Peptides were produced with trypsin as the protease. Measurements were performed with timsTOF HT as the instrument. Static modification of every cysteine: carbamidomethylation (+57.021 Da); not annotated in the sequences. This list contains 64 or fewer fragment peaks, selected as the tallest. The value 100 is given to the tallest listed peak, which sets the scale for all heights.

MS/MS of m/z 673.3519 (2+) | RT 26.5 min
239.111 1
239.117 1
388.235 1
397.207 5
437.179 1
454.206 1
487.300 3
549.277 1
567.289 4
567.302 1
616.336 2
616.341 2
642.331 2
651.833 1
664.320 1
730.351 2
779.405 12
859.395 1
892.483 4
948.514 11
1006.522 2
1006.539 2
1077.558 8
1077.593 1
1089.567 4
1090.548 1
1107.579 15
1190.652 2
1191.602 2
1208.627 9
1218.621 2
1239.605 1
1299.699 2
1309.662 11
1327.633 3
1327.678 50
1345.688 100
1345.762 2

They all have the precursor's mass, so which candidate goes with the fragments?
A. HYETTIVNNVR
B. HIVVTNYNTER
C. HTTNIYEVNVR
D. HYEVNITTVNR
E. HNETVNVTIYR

Select C (HTTNIYEVNVR). b and y ions with a match: 2 for A, 1 for B, 13 for C, 2 for D and 1 for E.

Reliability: confident
Peaks accounted for: 388.235 (y3) | 487.300 (y4) | 616.341 (y5) | 779.405 (y6) | 892.483 (y7) | 1006.539 (y8) | 1107.579 (y9) | 1208.627 (y10) | 239.111 (b2) | 454.206 (b4) | 567.289 (b5) | 730.351 (b6) | 859.395 (b7) | 1089.567 (y9-H2O) | 1090.548 (y9-NH3) | 1191.602 (y10-NH3) | 437.179 (b4-NH3) | 549.277 (b5-H2O) | 1345.688 (parent)